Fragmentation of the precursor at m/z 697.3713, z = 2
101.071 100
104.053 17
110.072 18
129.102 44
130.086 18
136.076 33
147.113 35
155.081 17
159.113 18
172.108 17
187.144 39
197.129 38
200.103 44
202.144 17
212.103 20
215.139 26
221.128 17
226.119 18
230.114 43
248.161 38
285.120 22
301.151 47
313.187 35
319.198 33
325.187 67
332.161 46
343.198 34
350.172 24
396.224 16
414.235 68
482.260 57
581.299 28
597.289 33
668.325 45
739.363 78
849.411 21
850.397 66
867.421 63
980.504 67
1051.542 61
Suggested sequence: LTQAIQAADYATK (confident, 99%)
PTMs: none | Molecular formula: C61H100N16O21 | Calculated monoisotopic mass: 1392.7249 Da | Mass error: +2.3 ppm | Share of listed intensity explained: 86% | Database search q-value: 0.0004 | Measured neutral mass: 1392.728 Da | Stretches of unproven order: L1-T2
Annotation:
101.071 100 immonium Q
104.053 17 ?
110.072 18 ?
129.102 44 y1-H2O
130.086 18 y1-NH3
136.076 33 immonium Y
147.113 35 y1
155.081 17 ?
159.113 18 ?
172.108 17 QA-CO internal
187.144 39 a2
197.129 38 b2-H2O
200.103 44 QA internal
202.144 17 ?
212.103 20 TQ-H2O internal
215.139 26 b2
221.128 17 ?
226.119 18 ?
230.114 43 TQ internal
248.161 38 y2
285.120 22 ?
301.151 47 TQA internal
313.187 35 QAI internal
319.198 33 y3
325.187 67 b3-H2O
332.161 46 ?
343.198 34 b3
350.172 24 ?
396.224 16 b4-H2O
414.235 68 b4
482.260 57 y4
581.299 28 y11-H2O 2+
597.289 33 y5
668.325 45 y6
739.363 78 y7
849.411 21 y8-H2O
850.397 66 y8-NH3
867.421 63 y8
980.504 67 y9
1051.542 61 y10

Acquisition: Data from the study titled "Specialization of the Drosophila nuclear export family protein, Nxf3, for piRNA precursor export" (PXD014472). This one is from Drosophila melanogaster. The sample: strain: w1118; material: ovary; genotype: wild type (control); time: 3-5 days old; treatment: Nxf3 immunoprecipitation; extract: anti-Nxf3 immunoprecipitate, on-bead trypsin digest. Peptides were generated by digestion with trypsin. The mass spectrometer used was Q Exactive HF, with HCD as the fragmentation method.